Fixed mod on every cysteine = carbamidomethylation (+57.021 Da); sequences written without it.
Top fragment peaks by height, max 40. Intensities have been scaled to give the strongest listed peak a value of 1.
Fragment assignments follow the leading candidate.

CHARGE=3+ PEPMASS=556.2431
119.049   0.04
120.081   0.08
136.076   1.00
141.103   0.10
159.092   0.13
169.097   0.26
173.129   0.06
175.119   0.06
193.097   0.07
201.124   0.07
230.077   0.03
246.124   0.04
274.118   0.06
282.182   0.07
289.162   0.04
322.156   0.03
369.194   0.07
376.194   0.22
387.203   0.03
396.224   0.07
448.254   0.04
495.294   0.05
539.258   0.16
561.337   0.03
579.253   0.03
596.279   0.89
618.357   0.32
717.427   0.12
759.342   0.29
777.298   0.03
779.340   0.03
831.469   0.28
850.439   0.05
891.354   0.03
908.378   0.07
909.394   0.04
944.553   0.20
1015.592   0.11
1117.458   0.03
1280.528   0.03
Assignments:
y1 +R 175.12
y2 +N 289.16
y3 +S 376.19
y4 +Y 539.26
y5 +G 596.28
y6 +Y 759.34
y9 +DNE 1117.46
y10 +Y 1280.53
b2 +IS 201.12
b3 +W 387.20
b6 +YDN 779.34
b7 +E 908.38
y5-NH3 579.25
b3-H2O 369.19
b7-NH3 891.35
a2 173.13
int(DN) 230.08
int(SW-CO) 246.12
int(SW) 274.12
imm. Y 136.08
imm. W 159.09
Leading candidate: ISWYDNEYGYSNR
ID confidence: very strong, 99%
Mods: none | Molecular formula: C75H99N19O25 | Calculated monoisotopic mass: 1665.7059 Da | Precursor mass error: +0.9 ppm | Share of listed intensity explained: 63% | Bonds covered: 10 of 12 | Neutral mass: 1665.707 Da | Cleavage: one end was not made by the enzyme | Order not shown by the fragments: I1-S2, D5-N6

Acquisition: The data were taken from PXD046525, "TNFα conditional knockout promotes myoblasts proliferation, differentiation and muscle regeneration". Origin (species): Mus musculus. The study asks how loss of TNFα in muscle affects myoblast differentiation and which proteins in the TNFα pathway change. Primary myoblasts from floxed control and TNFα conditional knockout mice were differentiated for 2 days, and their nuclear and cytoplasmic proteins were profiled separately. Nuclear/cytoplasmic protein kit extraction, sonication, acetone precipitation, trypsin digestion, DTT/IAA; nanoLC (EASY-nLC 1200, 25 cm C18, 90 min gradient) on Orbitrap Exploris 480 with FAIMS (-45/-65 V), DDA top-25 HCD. The sample: material: primary myoblasts; genotype: floxed control (Tnf flox); time: 2 days differentiation; extract: cytoplasmic protein fraction. Proteins were digested with trypsin. Mass spectrometer Orbitrap Exploris 480, fragmentation HCD.